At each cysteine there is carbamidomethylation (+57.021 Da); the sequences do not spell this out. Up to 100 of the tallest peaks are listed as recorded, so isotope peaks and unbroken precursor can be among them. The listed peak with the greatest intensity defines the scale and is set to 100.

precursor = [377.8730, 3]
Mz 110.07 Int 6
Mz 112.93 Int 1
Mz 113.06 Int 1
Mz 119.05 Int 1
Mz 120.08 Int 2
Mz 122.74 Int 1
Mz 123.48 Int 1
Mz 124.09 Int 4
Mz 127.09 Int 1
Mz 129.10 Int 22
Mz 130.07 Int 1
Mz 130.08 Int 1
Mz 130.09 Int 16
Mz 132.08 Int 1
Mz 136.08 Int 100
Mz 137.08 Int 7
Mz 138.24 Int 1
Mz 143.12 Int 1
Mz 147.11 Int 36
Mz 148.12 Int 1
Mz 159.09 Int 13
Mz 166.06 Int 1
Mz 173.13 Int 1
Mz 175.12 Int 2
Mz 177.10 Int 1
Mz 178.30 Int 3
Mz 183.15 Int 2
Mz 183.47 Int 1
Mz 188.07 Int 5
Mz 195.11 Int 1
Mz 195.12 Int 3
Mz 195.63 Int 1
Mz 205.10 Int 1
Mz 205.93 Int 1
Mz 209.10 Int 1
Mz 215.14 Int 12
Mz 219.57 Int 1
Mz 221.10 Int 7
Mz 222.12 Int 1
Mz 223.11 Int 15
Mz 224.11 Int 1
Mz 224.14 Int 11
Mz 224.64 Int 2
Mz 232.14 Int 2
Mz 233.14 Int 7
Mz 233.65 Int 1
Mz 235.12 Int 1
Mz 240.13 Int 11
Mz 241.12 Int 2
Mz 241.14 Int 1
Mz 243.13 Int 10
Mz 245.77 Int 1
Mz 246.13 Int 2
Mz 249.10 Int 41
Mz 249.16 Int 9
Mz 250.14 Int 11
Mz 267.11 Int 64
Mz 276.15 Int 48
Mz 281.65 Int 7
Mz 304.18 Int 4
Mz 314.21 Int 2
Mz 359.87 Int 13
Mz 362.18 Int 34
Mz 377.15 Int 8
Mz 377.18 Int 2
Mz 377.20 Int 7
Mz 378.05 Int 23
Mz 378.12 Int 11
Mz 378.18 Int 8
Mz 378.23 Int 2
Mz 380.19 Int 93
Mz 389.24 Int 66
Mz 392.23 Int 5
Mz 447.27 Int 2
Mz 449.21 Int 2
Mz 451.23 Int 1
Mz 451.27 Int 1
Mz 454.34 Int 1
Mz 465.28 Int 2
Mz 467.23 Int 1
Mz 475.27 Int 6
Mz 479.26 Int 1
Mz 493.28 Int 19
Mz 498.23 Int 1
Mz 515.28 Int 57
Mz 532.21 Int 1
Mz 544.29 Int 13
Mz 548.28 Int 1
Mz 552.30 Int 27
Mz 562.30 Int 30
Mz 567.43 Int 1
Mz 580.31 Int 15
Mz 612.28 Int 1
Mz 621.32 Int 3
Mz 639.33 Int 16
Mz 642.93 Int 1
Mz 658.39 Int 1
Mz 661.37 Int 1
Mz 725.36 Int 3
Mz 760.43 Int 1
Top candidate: EHLLSYLEK
Reliability: 0.99
Modified residues: none | Theoretical neutral mass: 1130.5972 Da | Precursor mass error: -0.0 ppm | Explained intensity: 70% | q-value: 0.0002 | Order not shown by the fragments: E1-H2
Peak assignments:
110.07 → imm. H
129.10 → y1-H2O
130.09 → y1-NH3
136.08 → imm. Y
137.08 → imm. Y+i
147.11 → y1
148.12 → y1+i
195.12 → y3(2+)
195.63 → y3(2+)+i
215.14 → internal-LE-CO
243.13 → internal-LE
249.10 → b2-H2O
267.11 → b2
276.15 → y2
281.65 → b5-H2O(2+)
314.21 → internal-LLS
362.18 → b3-H2O
380.19 → b3
389.24 → y3
451.27 → internal-HLLS
465.28 → a4
475.27 → b4-H2O
493.28 → b4
552.30 → y4
562.30 → b5-H2O
580.31 → b5
621.32 → y5-H2O
639.33 → y5
725.36 → b6-H2O

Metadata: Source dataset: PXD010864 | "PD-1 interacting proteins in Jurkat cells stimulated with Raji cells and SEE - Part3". The specimen is from Homo sapiens. Conditions of this sample: strain: Jurkat T cells with Raji B cells; material: cell lysate; extract: Strep-Tactin affinity purification of PD-1 complexes. Proteolytic enzyme: trypsin. Measured on Orbitrap Fusion Lumos. Multiply charged fragments may be listed at their singly charged m/z, since the data were charge-deconvoluted.